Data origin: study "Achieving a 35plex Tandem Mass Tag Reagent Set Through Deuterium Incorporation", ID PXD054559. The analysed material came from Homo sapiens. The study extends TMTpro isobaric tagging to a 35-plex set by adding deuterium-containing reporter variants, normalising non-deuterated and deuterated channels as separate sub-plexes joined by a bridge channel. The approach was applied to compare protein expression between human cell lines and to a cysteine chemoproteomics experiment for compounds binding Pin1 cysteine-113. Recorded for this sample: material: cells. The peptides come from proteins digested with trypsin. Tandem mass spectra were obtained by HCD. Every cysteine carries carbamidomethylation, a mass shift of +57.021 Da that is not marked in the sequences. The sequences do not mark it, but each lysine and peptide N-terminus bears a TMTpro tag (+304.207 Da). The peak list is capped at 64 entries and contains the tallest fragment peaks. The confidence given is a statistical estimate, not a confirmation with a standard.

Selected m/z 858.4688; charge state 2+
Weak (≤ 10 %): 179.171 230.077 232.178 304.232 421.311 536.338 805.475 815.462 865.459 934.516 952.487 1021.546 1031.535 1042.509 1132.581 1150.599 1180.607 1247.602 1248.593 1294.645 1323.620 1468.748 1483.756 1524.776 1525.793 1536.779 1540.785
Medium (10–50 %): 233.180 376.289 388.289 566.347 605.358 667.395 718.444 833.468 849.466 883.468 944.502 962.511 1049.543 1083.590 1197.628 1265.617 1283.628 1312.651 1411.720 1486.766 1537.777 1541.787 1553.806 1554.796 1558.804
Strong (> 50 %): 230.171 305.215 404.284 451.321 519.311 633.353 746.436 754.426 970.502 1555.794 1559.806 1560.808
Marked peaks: y1 = 451.321 | b3 = 633.353 | b2 = 519.311 | y6 = 970.502 | b4 = 746.436 | y4 = 754.426 | b1 = 404.284 | tag ion = 305.215 | b9 = 1265.617 | b6 = 962.511 | a4 = 718.444 | a1 = 376.289 | b5 = 833.468 | y8 = 1197.628 | y3 = 667.395 | y2 = 566.347 | y9 = 1312.651 | y5 = 883.468 | b7 = 1049.543 | y7 = 1083.590 | precursor-H2O++ = 849.466 | b6-H2O = 944.502 | a3 = 605.358 | a6 = 934.516 | y6-H2O = 952.487 | b5-H2O = 815.462 | y5-H2O = 865.459 | b8 = 1150.599 | b8-H2O = 1132.581 | b7-H2O = 1031.535 | int(DN) = 230.077 | b9-NH3 = 1248.593 | y8-NH3 = 1180.607 | b9-H2O = 1247.602 | y9-H2O = 1294.645 | a5 = 805.475 | a7 = 1021.546
Leading candidate: VDNISESTDK - 99%
PTMs: only the fixed ones
Formula: C60[13C]14H124N14[15N]4O27
Error: -0.2 ppm
Matched intensity: 69%
Cleavages seen: 9 of 9
From protein: PHD finger protein 3 (PHF3, Q92576)
Location: 1527-1536
Taxon: Homo sapiens